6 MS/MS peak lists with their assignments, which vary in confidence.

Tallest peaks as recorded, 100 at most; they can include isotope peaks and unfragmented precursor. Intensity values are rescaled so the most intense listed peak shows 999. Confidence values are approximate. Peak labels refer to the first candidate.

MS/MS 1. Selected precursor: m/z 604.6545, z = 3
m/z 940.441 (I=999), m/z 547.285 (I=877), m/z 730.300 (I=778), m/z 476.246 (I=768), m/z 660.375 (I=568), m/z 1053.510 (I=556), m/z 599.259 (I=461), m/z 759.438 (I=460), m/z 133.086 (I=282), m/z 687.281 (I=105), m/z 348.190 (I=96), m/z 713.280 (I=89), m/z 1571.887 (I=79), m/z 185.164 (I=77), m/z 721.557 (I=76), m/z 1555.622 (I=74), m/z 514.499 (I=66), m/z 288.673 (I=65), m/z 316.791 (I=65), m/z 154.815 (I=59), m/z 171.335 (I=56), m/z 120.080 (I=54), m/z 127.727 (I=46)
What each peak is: 348.190 y4+, 476.246 y6+, 547.285 y7+, 660.375 y8+, 759.438 y9+, 599.259 b5+, 730.300 b6+, 940.441 b8+, 1053.510 b9+, 120.080 imm F
Suggested sequence: (+43.01)-AAEHFMPLIVIAGAGGSK (prob. 35%) or something else (prob. 65%)

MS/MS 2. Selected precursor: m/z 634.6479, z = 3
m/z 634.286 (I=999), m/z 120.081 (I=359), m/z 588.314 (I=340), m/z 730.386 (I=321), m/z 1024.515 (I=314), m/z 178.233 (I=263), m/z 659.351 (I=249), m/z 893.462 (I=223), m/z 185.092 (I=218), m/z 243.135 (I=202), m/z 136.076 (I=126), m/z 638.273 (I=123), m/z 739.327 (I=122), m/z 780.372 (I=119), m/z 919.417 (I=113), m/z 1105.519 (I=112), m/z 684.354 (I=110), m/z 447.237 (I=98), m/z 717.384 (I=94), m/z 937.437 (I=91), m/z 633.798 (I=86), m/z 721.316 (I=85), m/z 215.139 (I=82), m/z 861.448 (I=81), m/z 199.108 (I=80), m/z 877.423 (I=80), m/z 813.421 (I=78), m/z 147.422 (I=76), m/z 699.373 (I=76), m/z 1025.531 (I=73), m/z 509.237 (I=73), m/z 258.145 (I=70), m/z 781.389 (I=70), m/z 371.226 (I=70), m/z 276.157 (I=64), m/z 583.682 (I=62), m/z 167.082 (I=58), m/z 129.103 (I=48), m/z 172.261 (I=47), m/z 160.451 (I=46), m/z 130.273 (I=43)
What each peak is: 588.314 y6+, 659.351 y7+, 730.386 y8+, 877.423 y9+, 780.372 b8+, 893.462 b9+, 447.237 b9++, 1024.515 b10+, 813.421 y9-CH4SO+, 781.389 y16-NH3++, 120.081 imm F
Suggested sequence: GHQAPAAFLMM(+15.99)AAGLDAGR isolated at M+1 (prob. 85%) or something else (prob. 15%)

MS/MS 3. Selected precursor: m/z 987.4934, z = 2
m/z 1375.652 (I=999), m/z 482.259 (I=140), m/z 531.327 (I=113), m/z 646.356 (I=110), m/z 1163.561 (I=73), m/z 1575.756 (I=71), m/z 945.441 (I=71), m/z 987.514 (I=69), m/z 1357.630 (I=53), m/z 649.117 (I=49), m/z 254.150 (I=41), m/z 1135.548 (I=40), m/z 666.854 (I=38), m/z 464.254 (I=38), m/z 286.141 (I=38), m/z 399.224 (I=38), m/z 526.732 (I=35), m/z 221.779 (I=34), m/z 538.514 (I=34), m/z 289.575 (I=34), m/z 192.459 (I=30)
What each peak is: 531.327 y5+, 646.356 y6+, 1163.561 y10+, 1375.652 y12+, 1575.756 y14+, 399.224 b4+, 945.441 y8-H2O+, 1357.630 y12-H2O+, 482.259 b5-H2O+
Suggested sequence: EGIVTVPDVTW(+15.99)DDVGSLR (prob. 35%) or something else (prob. 65%)

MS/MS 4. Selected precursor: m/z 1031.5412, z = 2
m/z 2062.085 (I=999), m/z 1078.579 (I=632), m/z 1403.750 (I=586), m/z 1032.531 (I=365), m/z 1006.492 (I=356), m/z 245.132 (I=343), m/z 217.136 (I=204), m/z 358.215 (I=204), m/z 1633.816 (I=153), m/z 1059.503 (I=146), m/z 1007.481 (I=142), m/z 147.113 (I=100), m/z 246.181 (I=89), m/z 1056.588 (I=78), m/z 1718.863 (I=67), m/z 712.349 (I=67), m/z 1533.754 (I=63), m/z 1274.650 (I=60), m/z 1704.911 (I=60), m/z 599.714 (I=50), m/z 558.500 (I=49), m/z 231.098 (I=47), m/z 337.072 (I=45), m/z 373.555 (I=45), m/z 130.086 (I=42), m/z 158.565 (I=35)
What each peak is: 147.113 y1+, 246.181 y2+, 712.349 y6+, 1078.579 y10+, 1403.750 y13+, 1633.816 y15+, 245.132 b2+, 358.215 b3+, 130.086 y1-NH3+, 217.136 a2+, 2062.085 p+, 231.098 TE internal
Suggested sequence: MLIATEPLDPAVVSEEVVK, carrying a sodium ion in place of a proton (+21.982 Da) at an undetermined site (prob. 40%) or something else (prob. 60%)

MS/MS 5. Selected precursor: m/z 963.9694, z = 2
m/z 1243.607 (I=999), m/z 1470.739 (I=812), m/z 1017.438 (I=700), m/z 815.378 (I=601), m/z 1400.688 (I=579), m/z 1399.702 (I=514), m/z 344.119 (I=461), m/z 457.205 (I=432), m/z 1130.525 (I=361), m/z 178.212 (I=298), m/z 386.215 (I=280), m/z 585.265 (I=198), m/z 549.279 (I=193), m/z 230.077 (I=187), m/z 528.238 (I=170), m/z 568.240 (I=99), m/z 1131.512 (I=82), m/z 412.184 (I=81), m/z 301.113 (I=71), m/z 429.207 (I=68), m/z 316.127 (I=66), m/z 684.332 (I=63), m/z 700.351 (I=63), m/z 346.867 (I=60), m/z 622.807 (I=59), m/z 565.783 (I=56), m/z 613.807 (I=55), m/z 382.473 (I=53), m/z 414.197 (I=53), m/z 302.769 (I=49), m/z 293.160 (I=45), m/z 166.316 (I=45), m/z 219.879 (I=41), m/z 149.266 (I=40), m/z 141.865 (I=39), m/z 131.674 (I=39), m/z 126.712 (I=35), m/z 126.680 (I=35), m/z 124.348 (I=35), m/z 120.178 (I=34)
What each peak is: 386.215 y3+, 549.279 y4+, 815.378 y6+, 1017.438 y8+, 1130.525 y9+, 1243.607 y10+, 1399.702 y12+, 700.351 y12++, 1470.739 y13+, 230.077 b2+, 344.119 b3+, 457.205 b4+, 528.238 b5+, 585.265 b6+, 684.332 b7+, 568.240 b6-NH3+, 316.127 a3+, 429.207 a4+, 414.197 DNLA internal
Suggested sequence: (+43.01)-ADNLAGVLISDHEYPNR (prob. 85%) or something else (prob. 15%)

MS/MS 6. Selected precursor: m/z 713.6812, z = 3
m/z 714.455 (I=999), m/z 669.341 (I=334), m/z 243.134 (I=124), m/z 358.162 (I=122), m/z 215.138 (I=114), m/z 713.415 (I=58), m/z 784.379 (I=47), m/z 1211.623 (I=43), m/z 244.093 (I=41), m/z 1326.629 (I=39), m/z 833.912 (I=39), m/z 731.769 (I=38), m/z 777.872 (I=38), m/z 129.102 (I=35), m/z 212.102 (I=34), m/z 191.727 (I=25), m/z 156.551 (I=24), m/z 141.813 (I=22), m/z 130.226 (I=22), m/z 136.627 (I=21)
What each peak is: 669.341 y5+, 784.379 y6+, 1211.623 y10+, 1326.629 y11+, 777.872 y13++, 243.134 b2+, 358.162 b3+, 129.102 y1-H2O+, 215.138 a2+, 244.093 QD internal
Suggested sequence: IEDVQDIDLNLSN(+0.98)HRDNK (prob. 85%) or something else (prob. 15%)

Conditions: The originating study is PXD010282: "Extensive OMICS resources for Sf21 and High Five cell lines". Organisms in this study: Spodoptera frugiperda and Trichoplusia ni. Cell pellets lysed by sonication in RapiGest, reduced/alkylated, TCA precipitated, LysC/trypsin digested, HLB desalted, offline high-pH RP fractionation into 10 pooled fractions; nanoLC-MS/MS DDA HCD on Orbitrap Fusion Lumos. The proteins underwent trypsin digestion. Note that fragments of known charge are reported as if singly charged.